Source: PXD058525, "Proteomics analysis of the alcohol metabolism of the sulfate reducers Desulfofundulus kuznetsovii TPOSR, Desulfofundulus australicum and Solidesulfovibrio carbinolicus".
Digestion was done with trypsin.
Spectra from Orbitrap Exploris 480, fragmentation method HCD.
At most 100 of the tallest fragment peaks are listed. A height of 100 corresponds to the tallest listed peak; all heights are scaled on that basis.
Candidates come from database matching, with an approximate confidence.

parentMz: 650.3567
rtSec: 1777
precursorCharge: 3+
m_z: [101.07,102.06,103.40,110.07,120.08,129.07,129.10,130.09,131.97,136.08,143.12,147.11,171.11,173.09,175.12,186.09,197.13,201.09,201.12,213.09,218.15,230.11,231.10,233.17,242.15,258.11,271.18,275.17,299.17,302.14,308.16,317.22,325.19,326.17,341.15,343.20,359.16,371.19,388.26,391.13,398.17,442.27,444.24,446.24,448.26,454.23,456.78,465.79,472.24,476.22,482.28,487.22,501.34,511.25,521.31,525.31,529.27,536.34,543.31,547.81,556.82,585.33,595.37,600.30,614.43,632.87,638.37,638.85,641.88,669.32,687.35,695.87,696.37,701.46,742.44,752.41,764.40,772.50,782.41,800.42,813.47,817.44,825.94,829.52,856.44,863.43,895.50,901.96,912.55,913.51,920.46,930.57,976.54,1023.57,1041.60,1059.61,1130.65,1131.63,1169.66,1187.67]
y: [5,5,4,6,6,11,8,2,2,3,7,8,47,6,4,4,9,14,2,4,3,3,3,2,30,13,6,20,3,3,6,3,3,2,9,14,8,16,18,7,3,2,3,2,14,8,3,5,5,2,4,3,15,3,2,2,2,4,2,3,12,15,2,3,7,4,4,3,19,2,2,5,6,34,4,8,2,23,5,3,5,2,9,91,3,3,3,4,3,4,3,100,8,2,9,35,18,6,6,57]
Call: AGGLFIDNGKYAFLHAVR (prob. 0.90)
Formula: C91H137N25O23 | Calculated mass: 1948.0319 Da | Explained intensity: 11% | Bond coverage: 11 of 17 | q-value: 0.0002 | Residues the ladder does not order: A1-G2, D7-K10, H15-V17
Peak labels:
101.07 a2
110.07 H immonium
120.08 F immonium
129.07 b2
136.08 Y immonium
175.12 y1
186.09 b3
271.18 a4
299.17 b4
446.24 b5
482.28 y4
595.37 y5
669.32 b13-NH3^2
687.35 y12-NH3^2
695.87 y12^2
696.37 y12^2 M+1
742.44 y6
752.41 y13^2
813.47 y7
817.44 y14-NH3^2
825.94 y14^2
976.54 y8
Probably mixed in: IGAETGASILLGAK [z=2] - y1 147.11, b2 171.11, y2 218.15, b3 242.15, y3 275.17, b4 371.19, y4 388.26, b5 472.24, y5 501.34, b6 529.27, b7 600.30, y6 614.43, y7 701.46, y8 772.50, b9 800.42, y9 829.52, b10 913.51, y10 930.57, y11 1059.61, y12 1130.65, y13 1187.67